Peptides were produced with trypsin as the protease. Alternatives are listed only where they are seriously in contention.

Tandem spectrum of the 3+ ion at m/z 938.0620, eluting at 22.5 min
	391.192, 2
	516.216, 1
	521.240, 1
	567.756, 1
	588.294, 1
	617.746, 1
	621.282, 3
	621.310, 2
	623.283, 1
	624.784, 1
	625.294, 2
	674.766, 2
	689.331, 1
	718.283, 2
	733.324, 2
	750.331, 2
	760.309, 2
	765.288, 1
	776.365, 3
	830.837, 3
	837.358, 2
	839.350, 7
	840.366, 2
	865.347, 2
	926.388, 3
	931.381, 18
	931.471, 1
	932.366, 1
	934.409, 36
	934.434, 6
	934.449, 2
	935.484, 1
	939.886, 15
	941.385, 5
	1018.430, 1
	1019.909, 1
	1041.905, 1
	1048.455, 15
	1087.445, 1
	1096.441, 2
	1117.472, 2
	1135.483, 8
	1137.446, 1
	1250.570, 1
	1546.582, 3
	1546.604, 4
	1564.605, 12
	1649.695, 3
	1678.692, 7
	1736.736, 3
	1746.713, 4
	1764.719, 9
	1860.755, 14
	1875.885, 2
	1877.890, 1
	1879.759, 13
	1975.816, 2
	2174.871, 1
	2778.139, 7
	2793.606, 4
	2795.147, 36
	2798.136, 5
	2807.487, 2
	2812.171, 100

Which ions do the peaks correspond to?
391.192 y3, 621.282 y5, 750.331 y6, 837.358 y7, 934.409 y8, 1048.455 y9, 1135.483 y10, 624.784 y11++, 840.366 y15++, 1736.736 y16, 588.294 b5, 689.331 b6, 776.365 b7, 617.746 b11++, 674.766 b12++, 718.283 b13++, 1564.605 b14, 839.350 b15++, 1764.719 b16, 939.886 b17++, 1975.816 b18, 1096.441 b20++, 516.216 y9-NH3++, 1117.472 y10-H2O, 1546.604 b14-H2O, 830.837 b15-NH3++, 1746.713 b16-H2O, 1860.755 b17-H2O, 931.381 b17-NH3++, 2174.871 b20-NH3, 1087.445 b20-H2O++, 2812.171 precursor

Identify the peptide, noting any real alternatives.
- RGPNYTSGY[+79.9663]GTNSELSNPSETESER 99%

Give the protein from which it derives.
RNA-binding protein FXR1 (FXR1, P51114), residues 391 to 415.

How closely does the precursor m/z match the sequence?
Computed m/z 938.0613, giving +0.7 ppm error.